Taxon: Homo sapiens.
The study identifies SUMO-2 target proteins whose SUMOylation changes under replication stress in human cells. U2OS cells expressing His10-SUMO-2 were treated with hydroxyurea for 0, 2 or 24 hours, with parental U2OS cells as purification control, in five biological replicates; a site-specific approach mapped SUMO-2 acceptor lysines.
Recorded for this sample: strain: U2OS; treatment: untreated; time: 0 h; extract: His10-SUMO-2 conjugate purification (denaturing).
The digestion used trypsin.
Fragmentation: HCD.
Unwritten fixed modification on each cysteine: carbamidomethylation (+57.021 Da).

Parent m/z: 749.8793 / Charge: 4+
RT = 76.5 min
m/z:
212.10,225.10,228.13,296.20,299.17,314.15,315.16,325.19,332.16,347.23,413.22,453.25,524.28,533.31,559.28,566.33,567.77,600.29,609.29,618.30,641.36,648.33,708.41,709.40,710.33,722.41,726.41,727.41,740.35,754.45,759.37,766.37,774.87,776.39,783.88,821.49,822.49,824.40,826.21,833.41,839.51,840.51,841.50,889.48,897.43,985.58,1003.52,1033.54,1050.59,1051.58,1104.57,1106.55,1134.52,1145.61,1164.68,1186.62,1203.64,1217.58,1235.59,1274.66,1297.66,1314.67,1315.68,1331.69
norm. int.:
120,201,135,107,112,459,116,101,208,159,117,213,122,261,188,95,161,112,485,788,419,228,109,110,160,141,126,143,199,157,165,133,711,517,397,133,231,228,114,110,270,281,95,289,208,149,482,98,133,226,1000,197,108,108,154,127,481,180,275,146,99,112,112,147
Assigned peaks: 347.23 (y3), 533.31 (y4), 648.33 (y5), 776.39 (y6), 889.48 (y7), 1003.52 (y8), 1104.57 (y9), 1203.64 (y10), 1331.69 (y11), 225.10 (b2), 710.33 (b7), 1134.52 (b11), 567.77 (b11(2+)), 1235.59 (b12), 618.30 (b12(2+)), 740.35 (b14(2+)), 783.88 (b15(2+)), 833.41 (b16(2+)), 897.43 (b17(2+)), 759.37 (y6-NH3), 1186.62 (y10-NH3), 1314.67 (y11-NH3), 1217.58 (b12-H2O), 609.29 (b12-H2O(2+)), 774.87 (b15-H2O(2+)), 824.40 (b16-H2O(2+)), 1106.55 (a11), 228.13 (VQ internal), 314.15 (PFS-H2O internal), 332.16 (PFS internal), 1315.68 (y11-NH3 isotope)
First choice: HSAPSMVHSSLTPFSVQVTNIQDWSLK, probability 99%
Calculated mass: 2995.4862 Da
Explained intensity: 65%
Backbone bonds with an ion: 15 of 26
Protein: Nuclear factor interleukin-3-regulated protein (NFIL3, Q16649)
Location: 368-394
Protein's organism: Homo sapiens
Residues whose order the peaks leave open: H1-S2, A3-V7, H8-L11, P13-F14, S25-K27